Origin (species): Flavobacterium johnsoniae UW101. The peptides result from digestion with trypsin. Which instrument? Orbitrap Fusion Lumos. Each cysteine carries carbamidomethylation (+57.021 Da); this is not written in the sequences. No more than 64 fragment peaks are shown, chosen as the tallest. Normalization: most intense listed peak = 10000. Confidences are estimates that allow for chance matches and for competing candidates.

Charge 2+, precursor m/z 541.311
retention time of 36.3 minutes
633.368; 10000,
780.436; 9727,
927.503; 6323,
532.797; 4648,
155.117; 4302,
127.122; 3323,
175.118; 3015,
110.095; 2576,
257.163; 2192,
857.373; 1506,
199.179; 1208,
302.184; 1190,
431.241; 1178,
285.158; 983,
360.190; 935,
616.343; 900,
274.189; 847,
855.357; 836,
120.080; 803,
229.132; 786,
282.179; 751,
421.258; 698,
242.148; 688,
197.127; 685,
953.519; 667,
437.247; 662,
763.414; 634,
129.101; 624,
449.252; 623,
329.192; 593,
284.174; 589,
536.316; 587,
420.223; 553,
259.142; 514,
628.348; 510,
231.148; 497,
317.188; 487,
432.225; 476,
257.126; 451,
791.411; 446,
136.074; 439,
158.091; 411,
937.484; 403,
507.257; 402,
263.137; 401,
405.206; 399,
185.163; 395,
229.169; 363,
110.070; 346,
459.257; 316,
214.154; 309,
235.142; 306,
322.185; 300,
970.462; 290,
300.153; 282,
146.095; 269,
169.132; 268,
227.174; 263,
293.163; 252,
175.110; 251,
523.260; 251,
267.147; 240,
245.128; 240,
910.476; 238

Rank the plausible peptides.
[+26.0157]-KFFPVYVR (strong, 90%)

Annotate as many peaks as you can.
imm F (120.080), a(1) (127.122), imm Y (136.074), b(1) (155.117), y(1)-17 (158.091), internal-PV-28 (169.132), y(1) (175.118), internal-PV (197.127), internal-VY-28 (235.142), internal-FP (245.128), y(2)-17 (257.163), internal-VY (263.137), y(2) (274.189), b(2)-18 (284.174), b(2)-17 (285.158), b(2) (302.184), y(5)(2+) (317.188), internal-PVY (360.190), y(3)-17 (420.223), a(3) (421.258), b(3)-18 (431.241), b(3)-17 (432.225), y(3) (437.247), b(3) (449.252), internal-PVYV (459.257), internal-FPVY (507.257), parent-17(2+) (532.797), y(4) (536.316), y(5)-17 (616.343), b(5)-17 (628.348), y(5) (633.368), y(6)-17 (763.414), y(6) (780.436), b(6)-17 (791.411), y(7)-17 (910.476), y(7) (927.503)

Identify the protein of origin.
Cytochrome c, class I (Fjoh_2538, A5FGW1), residues 3 to 10.

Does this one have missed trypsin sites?
1 found, after K1.